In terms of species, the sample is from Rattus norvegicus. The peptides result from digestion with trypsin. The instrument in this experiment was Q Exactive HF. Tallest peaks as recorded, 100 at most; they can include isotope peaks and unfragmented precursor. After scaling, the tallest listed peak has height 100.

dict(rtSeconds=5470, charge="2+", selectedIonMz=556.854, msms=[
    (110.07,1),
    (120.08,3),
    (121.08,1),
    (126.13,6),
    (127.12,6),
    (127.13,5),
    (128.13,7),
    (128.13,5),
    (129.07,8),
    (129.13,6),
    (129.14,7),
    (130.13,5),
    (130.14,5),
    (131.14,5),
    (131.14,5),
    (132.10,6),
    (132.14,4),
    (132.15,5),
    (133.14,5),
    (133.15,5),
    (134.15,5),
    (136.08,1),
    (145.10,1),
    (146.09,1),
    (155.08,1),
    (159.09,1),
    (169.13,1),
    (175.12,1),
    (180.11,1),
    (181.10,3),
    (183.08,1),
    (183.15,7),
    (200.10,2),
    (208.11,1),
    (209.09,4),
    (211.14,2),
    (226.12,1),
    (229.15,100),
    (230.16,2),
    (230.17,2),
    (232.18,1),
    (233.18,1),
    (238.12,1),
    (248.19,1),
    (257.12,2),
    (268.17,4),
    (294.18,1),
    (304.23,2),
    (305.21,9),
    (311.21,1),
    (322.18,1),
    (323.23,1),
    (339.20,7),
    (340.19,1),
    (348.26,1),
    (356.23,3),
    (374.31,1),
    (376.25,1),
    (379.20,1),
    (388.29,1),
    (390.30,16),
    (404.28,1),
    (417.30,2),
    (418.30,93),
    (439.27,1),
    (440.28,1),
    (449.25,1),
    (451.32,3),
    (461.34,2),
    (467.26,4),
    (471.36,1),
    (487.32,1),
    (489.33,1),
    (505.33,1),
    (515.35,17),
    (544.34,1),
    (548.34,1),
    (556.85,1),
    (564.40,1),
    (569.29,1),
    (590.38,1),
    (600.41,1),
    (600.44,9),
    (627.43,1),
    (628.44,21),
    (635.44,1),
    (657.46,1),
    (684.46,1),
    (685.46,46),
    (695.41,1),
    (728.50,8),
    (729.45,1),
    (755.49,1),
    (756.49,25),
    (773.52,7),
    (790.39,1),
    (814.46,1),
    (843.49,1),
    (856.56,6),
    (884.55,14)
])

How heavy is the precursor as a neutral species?
1111.693 Da; that is (m/z − 1.00728) times 2.

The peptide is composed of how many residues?
Residues: 8.

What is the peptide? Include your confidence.
[TMTpro]-LPIGAQPL
Probability: 0.99

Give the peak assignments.
y2 at 229.15; y7 at 695.41; b1 at 418.30; b2 at 515.35; b3 at 628.44; b4 at 685.46; b5 at 756.49; b6 at 884.55; y2-H2O at 211.14; y3-H2O at 339.20; y3-NH3 at 340.19; a1 at 390.30; a3 at 600.44; a4 at 657.46; a5 at 728.50; a6 at 856.56; prec-NH3²⁺ at 548.34; prec²⁺ at 556.85; int. GA at 129.07; int. AQ at 200.10; int. QP at 226.12; int. GAQ at 257.12; int. PIG at 268.17; int. PIGAQ at 467.26; intact tag at 305.21; tag reporter at 126.13; tag reporter at 127.12; tag reporter at 127.13; tag reporter at 128.13; tag reporter at 128.13; tag reporter at 129.13; tag reporter at 129.14; tag reporter at 130.13; tag reporter at 130.14; tag reporter at 131.14; tag reporter at 131.14; tag reporter at 132.14; tag reporter at 132.15; tag reporter at 133.14; tag reporter at 133.15; tag reporter at 134.15; y2 13C at 230.16

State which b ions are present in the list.
b1, b2, b3, b4, b5 and b6.